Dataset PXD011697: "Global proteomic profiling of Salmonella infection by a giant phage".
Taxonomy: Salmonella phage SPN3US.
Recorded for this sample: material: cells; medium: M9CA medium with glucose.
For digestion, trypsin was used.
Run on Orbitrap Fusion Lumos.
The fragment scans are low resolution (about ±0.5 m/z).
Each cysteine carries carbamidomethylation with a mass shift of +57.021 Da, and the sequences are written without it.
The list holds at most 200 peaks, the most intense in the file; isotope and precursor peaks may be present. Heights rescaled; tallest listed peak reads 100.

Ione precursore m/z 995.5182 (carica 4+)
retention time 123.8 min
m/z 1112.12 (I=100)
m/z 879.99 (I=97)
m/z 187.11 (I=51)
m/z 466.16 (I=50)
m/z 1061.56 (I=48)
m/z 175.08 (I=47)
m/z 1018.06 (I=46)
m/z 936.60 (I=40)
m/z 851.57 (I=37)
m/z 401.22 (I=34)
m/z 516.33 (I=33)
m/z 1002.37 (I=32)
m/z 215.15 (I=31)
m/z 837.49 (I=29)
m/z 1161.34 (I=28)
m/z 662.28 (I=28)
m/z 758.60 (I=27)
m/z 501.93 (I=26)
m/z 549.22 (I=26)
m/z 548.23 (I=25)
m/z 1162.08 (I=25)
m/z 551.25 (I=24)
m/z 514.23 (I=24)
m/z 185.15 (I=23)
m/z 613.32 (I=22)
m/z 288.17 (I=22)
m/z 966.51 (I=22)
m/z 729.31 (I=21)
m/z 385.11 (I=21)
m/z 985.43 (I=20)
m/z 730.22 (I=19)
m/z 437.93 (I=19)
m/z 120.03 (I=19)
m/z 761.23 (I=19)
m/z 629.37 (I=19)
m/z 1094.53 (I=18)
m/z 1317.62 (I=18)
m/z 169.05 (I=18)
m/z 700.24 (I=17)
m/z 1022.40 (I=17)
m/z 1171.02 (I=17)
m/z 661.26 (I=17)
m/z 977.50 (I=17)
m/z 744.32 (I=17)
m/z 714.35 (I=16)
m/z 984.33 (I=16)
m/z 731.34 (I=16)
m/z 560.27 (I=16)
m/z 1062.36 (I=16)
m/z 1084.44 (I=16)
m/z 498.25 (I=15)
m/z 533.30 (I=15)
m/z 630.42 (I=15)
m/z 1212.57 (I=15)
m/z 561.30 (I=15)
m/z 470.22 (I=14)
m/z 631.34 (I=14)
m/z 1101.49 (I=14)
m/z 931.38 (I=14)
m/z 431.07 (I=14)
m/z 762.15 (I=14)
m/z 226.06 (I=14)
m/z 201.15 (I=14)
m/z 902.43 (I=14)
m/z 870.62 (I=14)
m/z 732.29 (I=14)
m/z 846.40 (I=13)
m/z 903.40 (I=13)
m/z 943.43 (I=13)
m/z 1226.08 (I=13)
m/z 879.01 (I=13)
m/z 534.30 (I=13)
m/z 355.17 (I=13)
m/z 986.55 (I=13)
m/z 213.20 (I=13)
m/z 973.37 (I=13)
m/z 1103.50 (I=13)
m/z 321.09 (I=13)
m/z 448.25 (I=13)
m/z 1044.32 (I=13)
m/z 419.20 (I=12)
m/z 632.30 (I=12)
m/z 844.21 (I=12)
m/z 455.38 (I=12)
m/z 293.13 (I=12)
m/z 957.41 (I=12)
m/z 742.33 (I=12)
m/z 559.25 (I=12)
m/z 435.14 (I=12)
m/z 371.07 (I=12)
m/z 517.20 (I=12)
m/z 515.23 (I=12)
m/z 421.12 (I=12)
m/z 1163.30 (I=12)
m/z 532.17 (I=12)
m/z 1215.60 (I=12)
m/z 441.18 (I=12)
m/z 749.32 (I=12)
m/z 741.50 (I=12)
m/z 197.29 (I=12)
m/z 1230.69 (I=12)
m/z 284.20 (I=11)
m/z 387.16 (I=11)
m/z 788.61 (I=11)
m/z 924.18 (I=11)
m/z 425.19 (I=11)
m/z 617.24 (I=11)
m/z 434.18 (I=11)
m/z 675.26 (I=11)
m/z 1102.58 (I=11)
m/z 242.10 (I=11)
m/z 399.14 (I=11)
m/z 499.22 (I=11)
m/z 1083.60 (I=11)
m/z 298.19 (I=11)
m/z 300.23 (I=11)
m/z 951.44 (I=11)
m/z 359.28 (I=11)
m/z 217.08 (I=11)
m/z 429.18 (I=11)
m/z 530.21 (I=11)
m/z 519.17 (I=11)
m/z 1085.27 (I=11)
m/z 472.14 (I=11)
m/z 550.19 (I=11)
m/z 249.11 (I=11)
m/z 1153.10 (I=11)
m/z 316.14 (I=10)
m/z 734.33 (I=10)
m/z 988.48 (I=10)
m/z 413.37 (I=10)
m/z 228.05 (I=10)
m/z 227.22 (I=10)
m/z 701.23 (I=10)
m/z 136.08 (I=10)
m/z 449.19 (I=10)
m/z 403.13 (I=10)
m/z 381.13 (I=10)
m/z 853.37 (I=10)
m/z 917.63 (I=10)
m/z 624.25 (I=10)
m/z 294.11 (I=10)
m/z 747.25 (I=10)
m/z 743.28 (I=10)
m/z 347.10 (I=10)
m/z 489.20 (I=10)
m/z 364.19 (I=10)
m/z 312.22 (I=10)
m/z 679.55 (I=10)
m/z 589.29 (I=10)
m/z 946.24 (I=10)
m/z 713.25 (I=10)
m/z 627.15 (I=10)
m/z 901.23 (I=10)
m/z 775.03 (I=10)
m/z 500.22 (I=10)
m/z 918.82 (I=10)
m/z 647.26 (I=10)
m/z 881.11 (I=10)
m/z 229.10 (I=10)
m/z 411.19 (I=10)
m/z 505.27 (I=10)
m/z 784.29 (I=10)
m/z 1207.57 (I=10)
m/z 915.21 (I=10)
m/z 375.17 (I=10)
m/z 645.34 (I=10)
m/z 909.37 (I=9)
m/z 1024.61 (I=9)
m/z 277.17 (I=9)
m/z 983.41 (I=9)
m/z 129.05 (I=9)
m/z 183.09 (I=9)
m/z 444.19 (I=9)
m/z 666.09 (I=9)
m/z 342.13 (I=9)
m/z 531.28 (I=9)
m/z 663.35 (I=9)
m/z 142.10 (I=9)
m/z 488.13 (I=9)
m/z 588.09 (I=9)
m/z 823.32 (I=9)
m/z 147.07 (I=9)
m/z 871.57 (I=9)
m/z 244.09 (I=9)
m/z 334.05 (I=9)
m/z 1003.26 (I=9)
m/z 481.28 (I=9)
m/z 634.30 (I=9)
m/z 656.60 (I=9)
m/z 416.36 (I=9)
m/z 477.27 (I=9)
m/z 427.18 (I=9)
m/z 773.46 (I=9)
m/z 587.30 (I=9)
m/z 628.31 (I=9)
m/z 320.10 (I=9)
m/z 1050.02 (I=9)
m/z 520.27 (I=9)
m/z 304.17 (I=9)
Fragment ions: 175.08 = y1, 489.20 = y4, 617.24 = y5, 943.43 = y8, 931.38 = b9, 1002.37 = b10, 1101.49 = b11, 120.03 = imm F, 136.08 = imm Y, 1003.26 = b10 isotope, 1102.58 = b11 isotope
Rank 1: LM[Oxidation]TQAAEIGAVIMPPVPAFYHLPQTLDDVINQTVNR
Confidence: probable, 90%
Could also be: nothing close
Calculated mass: 3978.0383 Da
Bond coverage: 7 of 35
Order taken from the database: L1-G9, I12-D28, V29-N31, T33-N35